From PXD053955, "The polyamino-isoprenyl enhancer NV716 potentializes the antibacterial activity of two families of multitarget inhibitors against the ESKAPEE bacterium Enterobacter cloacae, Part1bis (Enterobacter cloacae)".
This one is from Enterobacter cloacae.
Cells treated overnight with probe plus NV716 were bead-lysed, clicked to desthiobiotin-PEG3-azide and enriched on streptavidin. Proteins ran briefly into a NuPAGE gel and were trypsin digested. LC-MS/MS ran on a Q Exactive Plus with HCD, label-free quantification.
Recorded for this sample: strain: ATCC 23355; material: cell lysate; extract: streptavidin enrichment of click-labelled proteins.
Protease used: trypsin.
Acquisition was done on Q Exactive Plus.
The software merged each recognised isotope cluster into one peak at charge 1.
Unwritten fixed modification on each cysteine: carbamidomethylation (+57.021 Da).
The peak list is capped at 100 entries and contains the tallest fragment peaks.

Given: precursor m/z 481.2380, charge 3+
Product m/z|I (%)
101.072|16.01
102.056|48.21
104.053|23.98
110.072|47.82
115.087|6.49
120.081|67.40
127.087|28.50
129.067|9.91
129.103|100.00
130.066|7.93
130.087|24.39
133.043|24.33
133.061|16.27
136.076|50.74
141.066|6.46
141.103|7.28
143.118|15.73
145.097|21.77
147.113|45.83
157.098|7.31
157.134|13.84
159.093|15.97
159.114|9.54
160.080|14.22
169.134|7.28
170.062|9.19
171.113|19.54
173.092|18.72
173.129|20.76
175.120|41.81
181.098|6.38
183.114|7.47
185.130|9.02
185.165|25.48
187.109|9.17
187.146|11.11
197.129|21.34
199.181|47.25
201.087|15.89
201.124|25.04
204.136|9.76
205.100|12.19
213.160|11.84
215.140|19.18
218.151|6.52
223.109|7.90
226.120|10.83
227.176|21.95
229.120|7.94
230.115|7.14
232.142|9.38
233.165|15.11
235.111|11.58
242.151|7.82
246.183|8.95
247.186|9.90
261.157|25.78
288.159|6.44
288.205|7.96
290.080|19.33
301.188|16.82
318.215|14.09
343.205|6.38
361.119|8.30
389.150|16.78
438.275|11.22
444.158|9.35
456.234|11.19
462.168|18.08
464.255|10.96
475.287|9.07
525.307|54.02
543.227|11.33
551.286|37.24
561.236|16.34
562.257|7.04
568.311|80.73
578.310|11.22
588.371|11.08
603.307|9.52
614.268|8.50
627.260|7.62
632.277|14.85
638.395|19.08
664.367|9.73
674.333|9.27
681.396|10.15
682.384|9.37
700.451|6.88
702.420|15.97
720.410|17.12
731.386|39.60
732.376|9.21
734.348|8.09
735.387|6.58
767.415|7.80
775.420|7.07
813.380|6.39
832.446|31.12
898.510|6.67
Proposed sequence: TACEVAEISYK[Carbamyl]K
Probability correct: 90%
Mods: carbamylation on K11
Elemental formula: C61H100N16O22S
Theoretical neutral mass: 1440.6919 Da
Error: +0.2 ppm
Explained intensity: 35%
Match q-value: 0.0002
Protein: Catabolite activator protein (crp, A0A094XFJ0)
Species: Enterobacter cloacae
Observed mass: 1440.692 Da
Peak labels: 102.06 imm E; 129.10 y1-H2O; 130.09 y1-NH3; 133.04 imm C(cam); 136.08 imm Y; 145.10 a2; 147.11 y1; 173.09 b2; 301.19 y2-NH3; 318.22 y2; 361.12 int ACE; 389.15 int CEV; 444.16 b4-H2O; 462.17 b4; 464.26 y3-NH3; 543.23 b5-H2O; 551.29 y4-NH3; 561.24 b5; 568.31 y4; 614.27 b6-H2O; 632.28 b6; 664.37 y5-NH3; 681.40 y5